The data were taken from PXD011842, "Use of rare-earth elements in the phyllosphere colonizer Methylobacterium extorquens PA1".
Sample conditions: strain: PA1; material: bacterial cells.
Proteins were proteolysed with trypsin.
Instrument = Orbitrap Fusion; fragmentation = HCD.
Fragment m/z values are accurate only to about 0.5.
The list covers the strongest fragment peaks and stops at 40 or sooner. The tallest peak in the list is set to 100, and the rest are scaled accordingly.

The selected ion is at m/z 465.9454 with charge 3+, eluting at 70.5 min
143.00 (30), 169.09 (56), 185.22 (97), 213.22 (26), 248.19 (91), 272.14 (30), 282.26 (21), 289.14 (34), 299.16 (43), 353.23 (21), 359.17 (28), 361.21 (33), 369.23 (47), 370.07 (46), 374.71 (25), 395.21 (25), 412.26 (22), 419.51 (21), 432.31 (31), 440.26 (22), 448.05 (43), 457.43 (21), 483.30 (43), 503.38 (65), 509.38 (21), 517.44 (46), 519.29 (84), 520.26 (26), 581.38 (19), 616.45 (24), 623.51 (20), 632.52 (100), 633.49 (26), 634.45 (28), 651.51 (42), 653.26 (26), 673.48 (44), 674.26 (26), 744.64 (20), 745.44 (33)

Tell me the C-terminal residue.
Lysine (K).

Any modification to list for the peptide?
None to report.

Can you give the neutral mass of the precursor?
Neutral mass: 1394.814 Da; formula: (m/z − 1.00728) × 3.

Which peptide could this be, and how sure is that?
1) LNALAPAILAAETK	0.99

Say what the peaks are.
* 632.52 = y6
* 248.19 = y2
* 519.29 = y5
* 483.30 = b5
* 299.16 = b3
* 651.51 = b7
* 745.44 = y7
* 359.17 = y3-H2O
* 633.49 = y6 iso1
* 520.26 = y5 iso1
* 395.21 = b4-NH3
* 616.45 = b13-H2O(2+)
* 412.26 = b4
* 457.43 = y9(2+)

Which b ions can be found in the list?
b3, b4, b5 and b7.

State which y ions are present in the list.
y2, y5, y6, y7 and y9.

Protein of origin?
dTDP-4-dehydrorhamnose reductase (rfbD, A0AAX3WPJ2), residues 77 to 90.

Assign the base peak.
At m/z 632.52 the ion is y6, which denotes the last 6 residues (LAAETK), charge 1+.